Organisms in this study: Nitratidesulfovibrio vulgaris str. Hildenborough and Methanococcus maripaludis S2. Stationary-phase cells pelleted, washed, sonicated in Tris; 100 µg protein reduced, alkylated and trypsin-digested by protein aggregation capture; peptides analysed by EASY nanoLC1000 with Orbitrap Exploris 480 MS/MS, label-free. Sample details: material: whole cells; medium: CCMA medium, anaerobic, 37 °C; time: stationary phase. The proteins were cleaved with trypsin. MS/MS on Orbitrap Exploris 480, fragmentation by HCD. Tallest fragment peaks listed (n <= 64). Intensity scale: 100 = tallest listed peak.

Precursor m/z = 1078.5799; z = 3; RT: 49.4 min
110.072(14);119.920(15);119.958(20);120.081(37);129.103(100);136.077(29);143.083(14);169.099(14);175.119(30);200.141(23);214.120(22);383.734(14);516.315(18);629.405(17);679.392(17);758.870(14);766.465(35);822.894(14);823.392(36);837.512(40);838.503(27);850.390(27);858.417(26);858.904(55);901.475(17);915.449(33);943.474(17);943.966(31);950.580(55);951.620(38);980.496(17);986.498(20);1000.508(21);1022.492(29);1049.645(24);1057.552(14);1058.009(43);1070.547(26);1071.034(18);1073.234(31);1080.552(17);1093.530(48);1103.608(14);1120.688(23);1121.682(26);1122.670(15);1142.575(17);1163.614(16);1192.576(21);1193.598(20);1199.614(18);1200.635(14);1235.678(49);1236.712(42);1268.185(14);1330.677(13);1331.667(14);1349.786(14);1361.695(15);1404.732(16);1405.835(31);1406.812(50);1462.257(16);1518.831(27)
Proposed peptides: {"AKLDSADNRLMDNAEALGLDAVLAHIEVLR": "90%"}
Molecular formula: C138H233N41O46S
Calculated mass: 3232.6874 Da
Backbone bonds with an ion: 14 of 29
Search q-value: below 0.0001
Source protein: Type I secretion outer membrane protein, TolC family (DVU_1013, Q72DB6)
Taxon: Nitratidesulfovibrio vulgaris
Neutral mass: 3232.718 Da
Stretches of unproven order: A1-K2, L3-D12, N13-E15, L19-D20, E27-L29
Fragment ions: 175.119 (y1), 516.315 (y4), 629.405 (y5), 766.465 (y6), 383.734 (y6++), 837.512 (y7), 950.580 (y8), 1049.645 (y9), 1120.688 (y10), 1405.835 (y13), 200.141 (b2), 1330.677 (b12), 822.894 (b15++), 858.417 (b16++), 943.474 (b18++), 1142.575 (b22++), 110.072 (immonium H), 1121.682 (y10 isotope)